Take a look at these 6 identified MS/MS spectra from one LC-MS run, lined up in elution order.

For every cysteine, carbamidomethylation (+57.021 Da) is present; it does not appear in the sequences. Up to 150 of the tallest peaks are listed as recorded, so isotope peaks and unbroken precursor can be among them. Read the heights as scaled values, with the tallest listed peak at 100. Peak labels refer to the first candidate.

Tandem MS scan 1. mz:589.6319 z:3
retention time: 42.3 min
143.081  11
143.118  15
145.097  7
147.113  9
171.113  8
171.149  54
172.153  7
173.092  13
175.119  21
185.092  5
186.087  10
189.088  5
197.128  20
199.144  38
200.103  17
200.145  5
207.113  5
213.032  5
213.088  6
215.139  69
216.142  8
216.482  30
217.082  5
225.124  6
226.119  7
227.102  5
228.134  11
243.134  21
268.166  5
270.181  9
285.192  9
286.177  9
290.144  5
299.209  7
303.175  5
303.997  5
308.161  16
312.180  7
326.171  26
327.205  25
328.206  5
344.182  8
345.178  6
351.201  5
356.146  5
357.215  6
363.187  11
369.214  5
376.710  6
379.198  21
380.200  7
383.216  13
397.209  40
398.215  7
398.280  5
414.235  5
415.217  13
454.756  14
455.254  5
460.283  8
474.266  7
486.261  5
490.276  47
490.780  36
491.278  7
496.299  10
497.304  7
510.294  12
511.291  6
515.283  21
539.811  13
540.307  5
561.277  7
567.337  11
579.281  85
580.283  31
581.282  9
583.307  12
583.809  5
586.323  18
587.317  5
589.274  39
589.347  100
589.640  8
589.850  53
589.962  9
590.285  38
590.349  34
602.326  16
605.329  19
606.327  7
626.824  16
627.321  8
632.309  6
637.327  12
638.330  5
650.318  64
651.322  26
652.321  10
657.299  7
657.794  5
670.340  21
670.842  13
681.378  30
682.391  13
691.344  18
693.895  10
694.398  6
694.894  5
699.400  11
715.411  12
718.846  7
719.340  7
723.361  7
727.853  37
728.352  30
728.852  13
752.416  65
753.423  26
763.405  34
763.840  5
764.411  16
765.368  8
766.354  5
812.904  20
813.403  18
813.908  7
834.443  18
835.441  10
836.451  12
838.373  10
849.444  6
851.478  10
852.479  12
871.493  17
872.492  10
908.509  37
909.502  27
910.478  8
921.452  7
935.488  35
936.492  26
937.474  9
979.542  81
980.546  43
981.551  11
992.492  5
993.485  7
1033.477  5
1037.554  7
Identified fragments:
175.119: y1
303.175: y2
602.326: y5
715.411: y6
1037.554: y9
583.307: y11++
626.824: y12++
670.340: y13++
727.853: y14++
812.904: y16++
143.081: b2
200.103: b3
718.846: y14-H2O++
719.340: y14-NH3++
583.809: y11++ isotope
627.321: y12++ isotope
670.842: y13++ isotope
728.352: y14++ isotope
728.852: y14++ 2nd isotope
813.403: y16++ isotope
813.908: y16++ 2nd isotope
Proposed sequence: AAGLDSSGAQGHLGELQR [good]
Probable second peptide in the scan: VVAGVANALAHR, charge 2, m/z 589.34; its peaks: b2 199.144, b3 270.181, y2 312.180, b4 327.205, y3 383.216, y4 496.299, y5 567.337, y6 681.378, b8 682.391, y7 752.416, y9 908.509, y10 979.542

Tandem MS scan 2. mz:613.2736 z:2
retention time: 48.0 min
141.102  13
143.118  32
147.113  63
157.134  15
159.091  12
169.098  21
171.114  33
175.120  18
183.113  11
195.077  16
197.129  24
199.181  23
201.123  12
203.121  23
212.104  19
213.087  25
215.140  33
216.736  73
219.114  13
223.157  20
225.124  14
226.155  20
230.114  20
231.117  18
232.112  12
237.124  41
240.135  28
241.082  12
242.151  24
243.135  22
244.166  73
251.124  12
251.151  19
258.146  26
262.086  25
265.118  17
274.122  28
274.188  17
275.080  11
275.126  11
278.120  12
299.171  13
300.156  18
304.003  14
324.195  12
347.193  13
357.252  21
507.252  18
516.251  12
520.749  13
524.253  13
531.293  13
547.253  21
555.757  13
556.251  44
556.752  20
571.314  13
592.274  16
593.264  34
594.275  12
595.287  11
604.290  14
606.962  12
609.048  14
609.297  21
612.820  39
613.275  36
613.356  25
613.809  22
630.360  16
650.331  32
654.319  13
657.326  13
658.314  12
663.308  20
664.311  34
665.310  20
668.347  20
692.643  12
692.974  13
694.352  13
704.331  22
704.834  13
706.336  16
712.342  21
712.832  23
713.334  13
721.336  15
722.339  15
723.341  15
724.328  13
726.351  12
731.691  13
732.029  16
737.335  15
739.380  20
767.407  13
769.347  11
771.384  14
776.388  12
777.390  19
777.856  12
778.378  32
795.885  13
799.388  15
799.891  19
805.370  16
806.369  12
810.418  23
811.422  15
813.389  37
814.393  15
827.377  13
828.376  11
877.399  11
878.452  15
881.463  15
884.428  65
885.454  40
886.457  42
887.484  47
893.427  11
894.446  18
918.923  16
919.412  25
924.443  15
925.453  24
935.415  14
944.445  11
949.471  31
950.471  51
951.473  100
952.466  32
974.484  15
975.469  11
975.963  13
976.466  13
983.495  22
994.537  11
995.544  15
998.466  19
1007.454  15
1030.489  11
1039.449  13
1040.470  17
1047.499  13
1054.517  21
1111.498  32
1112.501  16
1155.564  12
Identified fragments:
147.113: y1
664.311: y5
777.390: y6
951.473: y8
1111.498: y9
556.251: y9++
275.080: b2
805.370: b7
919.412: b8
547.253: y9-H2O++
613.275: precursor++
556.752: y9++ isotope
665.310: y5 isotope
806.369: b7 isotope
1112.501: y9 isotope
Proposed sequence: NCSSLRSNCK [good]

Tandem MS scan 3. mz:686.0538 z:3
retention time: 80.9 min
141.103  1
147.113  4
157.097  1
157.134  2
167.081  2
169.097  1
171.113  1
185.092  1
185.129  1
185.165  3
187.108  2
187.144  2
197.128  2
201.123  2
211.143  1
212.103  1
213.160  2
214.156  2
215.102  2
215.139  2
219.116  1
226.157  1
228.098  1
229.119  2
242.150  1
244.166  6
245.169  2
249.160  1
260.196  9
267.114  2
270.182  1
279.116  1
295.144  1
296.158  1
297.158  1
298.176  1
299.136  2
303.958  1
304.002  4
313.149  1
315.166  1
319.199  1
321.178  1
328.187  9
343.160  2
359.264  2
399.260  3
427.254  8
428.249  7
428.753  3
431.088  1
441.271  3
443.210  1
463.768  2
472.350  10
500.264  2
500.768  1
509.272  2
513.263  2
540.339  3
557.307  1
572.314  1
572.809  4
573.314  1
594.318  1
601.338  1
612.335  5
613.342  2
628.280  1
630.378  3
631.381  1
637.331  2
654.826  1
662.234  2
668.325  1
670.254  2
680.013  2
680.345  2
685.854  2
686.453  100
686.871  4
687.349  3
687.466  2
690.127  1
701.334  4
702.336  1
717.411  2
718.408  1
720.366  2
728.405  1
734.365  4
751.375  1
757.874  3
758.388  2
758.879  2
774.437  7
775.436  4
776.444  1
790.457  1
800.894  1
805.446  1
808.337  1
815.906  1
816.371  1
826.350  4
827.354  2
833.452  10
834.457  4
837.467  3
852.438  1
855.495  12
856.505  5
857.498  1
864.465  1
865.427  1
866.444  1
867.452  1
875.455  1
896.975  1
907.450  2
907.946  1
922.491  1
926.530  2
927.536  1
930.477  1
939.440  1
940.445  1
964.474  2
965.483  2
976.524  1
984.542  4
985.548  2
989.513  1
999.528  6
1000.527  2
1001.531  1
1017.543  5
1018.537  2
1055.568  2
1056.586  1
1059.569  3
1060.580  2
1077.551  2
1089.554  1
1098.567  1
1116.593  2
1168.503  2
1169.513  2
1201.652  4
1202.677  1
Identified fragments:
147.113: y1
244.166: y2
855.495: y8
428.249: y8++
926.530: y9
463.768: y9++
157.097: b2
720.366: b7
833.452: b8
1017.543: b10
509.272: b10++
1201.652: b12
601.338: b12++
226.157: y2-H2O
295.144: b6-H2O++
999.528: b10-H2O
500.264: b10-H2O++
298.176: int LPS
313.149: int PSQ
513.263: int PSQSL
612.335: int PSQSLV
245.169: y2 isotope
428.753: y8++ isotope
500.768: b10-H2O++ isotope
613.342: int PSQSLV isotope
834.457: b8 isotope
856.505: y8 isotope
927.536: y9 isotope
1000.527: b10-H2O isotope
1001.531: b10-H2O 2nd isotope
1018.537: b10 isotope
Proposed sequence: VGSHPELLPSIAPSQSLVPK [good]

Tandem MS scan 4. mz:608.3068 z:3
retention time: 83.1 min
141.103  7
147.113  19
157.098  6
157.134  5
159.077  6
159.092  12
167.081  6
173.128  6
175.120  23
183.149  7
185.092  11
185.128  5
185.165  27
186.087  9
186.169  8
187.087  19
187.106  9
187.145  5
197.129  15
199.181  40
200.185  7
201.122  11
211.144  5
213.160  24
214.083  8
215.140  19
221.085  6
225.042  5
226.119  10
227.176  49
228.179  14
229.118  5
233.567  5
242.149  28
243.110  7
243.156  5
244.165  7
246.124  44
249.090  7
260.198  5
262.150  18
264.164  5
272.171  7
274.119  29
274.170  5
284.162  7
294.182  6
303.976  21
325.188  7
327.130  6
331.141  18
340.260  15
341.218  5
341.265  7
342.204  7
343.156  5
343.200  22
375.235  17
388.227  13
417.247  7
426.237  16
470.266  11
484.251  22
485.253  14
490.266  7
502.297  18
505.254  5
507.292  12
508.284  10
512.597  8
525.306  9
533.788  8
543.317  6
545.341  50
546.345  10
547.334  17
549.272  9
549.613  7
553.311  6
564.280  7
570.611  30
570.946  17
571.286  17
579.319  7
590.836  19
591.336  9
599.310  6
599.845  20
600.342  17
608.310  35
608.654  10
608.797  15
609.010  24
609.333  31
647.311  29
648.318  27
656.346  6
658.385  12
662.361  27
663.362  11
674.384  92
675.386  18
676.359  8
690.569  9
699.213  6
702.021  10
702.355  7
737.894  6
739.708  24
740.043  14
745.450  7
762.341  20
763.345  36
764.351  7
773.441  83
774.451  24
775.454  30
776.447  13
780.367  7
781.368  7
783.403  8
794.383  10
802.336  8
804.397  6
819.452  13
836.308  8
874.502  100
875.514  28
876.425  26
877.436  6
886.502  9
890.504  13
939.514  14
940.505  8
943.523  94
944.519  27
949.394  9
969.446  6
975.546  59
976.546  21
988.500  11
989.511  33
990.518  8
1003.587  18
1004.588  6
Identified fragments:
175.120: y1
272.171: y2
547.334: y4
274.170: y4++
662.361: y5
775.454: y6
388.227: y6++
874.502: y7
570.611: y14+++
211.144: b2
802.336: b7
949.394: b8
1003.587: y8-H2O
502.297: y8-H2O++
294.182: b3-CH4SO
183.149: a2
570.946: y14+++ isotope
571.286: y14+++ 2nd isotope
663.362: y5 isotope
1004.588: y8-H2O isotope
Proposed sequence: LPM(+15.99)DEEAFVIDFKPR [firm]
Probable second peptide in the scan: LLLLDYPPDR, charge 2, m/z 607.84; its peaks: b2 227.176, b3 340.260, y4 484.251, y5 647.311, y6 762.341

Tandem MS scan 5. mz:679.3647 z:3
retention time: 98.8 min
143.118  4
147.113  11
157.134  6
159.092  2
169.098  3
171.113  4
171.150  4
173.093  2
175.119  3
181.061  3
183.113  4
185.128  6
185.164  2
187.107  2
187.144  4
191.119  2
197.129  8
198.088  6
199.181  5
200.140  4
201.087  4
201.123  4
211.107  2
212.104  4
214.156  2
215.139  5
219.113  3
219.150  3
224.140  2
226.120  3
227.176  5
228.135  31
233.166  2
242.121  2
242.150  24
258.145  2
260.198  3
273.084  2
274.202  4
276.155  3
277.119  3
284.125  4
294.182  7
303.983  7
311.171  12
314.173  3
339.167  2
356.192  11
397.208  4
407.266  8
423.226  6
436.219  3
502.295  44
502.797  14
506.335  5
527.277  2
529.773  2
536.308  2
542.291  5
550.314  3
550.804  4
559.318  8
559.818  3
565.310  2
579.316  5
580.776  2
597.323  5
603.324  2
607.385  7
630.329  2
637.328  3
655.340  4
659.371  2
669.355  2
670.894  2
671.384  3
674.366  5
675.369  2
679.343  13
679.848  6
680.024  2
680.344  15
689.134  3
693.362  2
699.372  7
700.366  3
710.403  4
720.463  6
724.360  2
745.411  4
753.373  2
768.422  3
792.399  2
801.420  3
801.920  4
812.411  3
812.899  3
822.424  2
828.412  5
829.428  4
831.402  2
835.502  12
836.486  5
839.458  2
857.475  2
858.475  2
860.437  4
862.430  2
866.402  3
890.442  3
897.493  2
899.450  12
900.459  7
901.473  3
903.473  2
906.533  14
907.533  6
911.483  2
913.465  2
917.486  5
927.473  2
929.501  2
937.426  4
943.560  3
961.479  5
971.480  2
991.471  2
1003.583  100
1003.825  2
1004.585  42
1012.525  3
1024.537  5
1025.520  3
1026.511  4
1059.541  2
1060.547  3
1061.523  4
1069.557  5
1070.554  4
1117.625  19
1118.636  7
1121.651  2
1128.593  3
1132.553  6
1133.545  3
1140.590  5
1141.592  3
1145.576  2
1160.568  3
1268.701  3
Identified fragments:
147.113: y1
276.155: y2
423.226: y3
536.308: y4
699.372: y5
828.412: y6
899.450: y7
1012.525: y8
1069.557: y9
1140.590: y10
911.483: y17++
215.139: b2
527.277: b5
655.340: b7
768.422: b8
1024.537: b11
258.145: y2-H2O
197.129: b2-H2O
637.328: b7-H2O
187.144: a2
900.459: y7 isotope
1070.554: y9 isotope
1141.592: y10 isotope
Proposed sequence: ITSPQAGLQAGLAEYLFEK [good]
Probable second peptide in the scan: GALNPADITVLFK, charge 2, m/z 679.89; its peaks: b3 242.150, y2 294.182, b4 356.192, y3 407.266, y4 506.335, y5 607.385, y6 720.463, y8 906.533, y9 1003.583, y10 1117.625

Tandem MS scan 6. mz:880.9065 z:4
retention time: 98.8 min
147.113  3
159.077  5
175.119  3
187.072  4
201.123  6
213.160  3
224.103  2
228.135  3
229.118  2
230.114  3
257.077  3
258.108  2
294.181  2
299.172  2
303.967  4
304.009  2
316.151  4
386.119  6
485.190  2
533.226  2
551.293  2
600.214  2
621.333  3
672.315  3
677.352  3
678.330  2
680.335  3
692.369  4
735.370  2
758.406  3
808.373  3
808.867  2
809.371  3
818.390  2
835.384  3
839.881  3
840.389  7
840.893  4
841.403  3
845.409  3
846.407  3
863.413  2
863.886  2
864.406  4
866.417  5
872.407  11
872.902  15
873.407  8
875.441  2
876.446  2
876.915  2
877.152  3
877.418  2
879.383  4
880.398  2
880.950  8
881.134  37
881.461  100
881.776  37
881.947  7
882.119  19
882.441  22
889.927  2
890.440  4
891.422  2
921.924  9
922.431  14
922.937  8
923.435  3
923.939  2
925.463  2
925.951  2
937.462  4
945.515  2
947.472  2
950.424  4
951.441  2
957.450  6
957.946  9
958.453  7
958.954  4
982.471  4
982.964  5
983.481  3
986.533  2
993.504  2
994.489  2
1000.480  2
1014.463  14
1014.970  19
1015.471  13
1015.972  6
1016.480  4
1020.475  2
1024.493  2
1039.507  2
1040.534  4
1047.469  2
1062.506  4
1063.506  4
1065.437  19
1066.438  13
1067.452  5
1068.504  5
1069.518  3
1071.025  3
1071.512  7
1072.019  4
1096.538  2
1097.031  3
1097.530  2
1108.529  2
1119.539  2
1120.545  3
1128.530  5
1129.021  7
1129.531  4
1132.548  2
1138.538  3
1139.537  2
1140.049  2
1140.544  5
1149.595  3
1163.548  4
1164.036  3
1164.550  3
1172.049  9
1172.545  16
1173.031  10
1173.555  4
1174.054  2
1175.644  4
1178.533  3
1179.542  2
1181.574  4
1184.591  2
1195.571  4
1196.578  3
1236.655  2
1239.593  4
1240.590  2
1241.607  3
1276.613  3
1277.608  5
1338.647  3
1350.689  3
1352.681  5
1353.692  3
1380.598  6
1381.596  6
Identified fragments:
147.113: y1
294.181: y2
678.330: y10++
808.373: y12++
872.407: y13++
921.924: y14++
957.450: y15++
1014.463: y16++
1071.025: y17++
1128.530: y18++
1172.049: y19++
187.072: b2
672.315: b6
835.384: b7
950.424: b8
1065.437: b9
533.226: b9++
1178.533: b10
1380.598: b12
839.881: b15++
1338.647: y10-NH3
863.886: y13-NH3++
982.471: y16-CH4SO++
1062.506: y17-NH3++
1096.538: y18-CH4SO++
1119.539: y18-H2O++
1140.049: y19-CH4SO++
1163.548: y19-NH3++
1277.608: y21-NH3++
159.077: a2
299.172: int LNA
316.151: int DLS
872.902: y13++ isotope
873.407: y13++ 2nd isotope
922.431: y14++ isotope
922.937: y14++ 2nd isotope
923.435: y14++ 3rd isotope
957.946: y15++ isotope
958.453: y15++ 2nd isotope
958.954: y15++ 3rd isotope
1014.970: y16++ isotope
1015.471: y16++ 2nd isotope
1015.972: y16++ 3rd isotope
1066.438: b9 isotope
1097.031: y18-CH4SO++ isotope
1097.530: y18-CH4SO++ 2nd isotope
1140.544: y19-CH4SO++ isotope
1172.545: y19++ isotope
1179.542: b10 isotope
1381.596: b12 isotope
Proposed sequence: DALKDEYDDLSDLNAVQMESVREWEM(+15.99)QFK [good]; else DALKDEYDDLSDLNAVQM(+15.99)ESVREWEMQFK [speculative]

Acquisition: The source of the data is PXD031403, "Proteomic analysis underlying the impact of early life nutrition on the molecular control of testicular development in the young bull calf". The sample originates from Bos taurus. Experimental condition: material: testes parenchyma. Proteolysis was carried out with trypsin. Run on Q Exactive, fragmented with HCD.